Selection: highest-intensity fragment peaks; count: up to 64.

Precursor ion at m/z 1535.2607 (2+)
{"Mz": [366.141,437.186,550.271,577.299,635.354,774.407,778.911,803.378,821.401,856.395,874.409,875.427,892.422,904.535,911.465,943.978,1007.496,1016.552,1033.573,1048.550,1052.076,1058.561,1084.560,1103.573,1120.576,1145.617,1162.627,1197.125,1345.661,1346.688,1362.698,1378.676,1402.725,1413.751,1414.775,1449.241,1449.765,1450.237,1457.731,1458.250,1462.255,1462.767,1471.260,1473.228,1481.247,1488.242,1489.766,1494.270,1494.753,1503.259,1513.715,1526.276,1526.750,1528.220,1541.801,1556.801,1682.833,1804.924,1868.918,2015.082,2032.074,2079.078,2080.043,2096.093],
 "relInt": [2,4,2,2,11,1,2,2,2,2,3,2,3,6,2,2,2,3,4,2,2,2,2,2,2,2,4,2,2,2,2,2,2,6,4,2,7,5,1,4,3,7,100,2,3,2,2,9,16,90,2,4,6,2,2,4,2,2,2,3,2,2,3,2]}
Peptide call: SYWLSTTAPLPM(ox)M(ox)PVAEEEIRPYISR
Est. probability: 90%
Could also be: none found
PTMs: oxidation on M12 and oxidation on M13 | Elemental formula: C138H213N33O42S2 | Mass error: +2.6 ppm | Cleavages seen: 9 of 25
What each peak is:
635.354 y5
904.535 y7 +IR
1033.573 y8 +E
1162.627 y9 +E
1362.698 y11 +AE
437.186 b3 +SYW
550.271 b4 +L
1007.496 b9
1120.576 b10 +L
1016.552 y8-NH3
1145.617 y9-NH3
1345.661 y11-NH3
1541.801 y13-NH3
2096.093 y18-CH4SO
892.422 b8-H2O
1503.259 precursor-CH4SO(2+)
1526.276 precursor-H2O(2+)
1526.750 precursor-NH3(2+)

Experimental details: Species: Sus scrofa domesticus. The proteins were cleaved with trypsin. Run on Q Exactive HF, fragmented with HCD.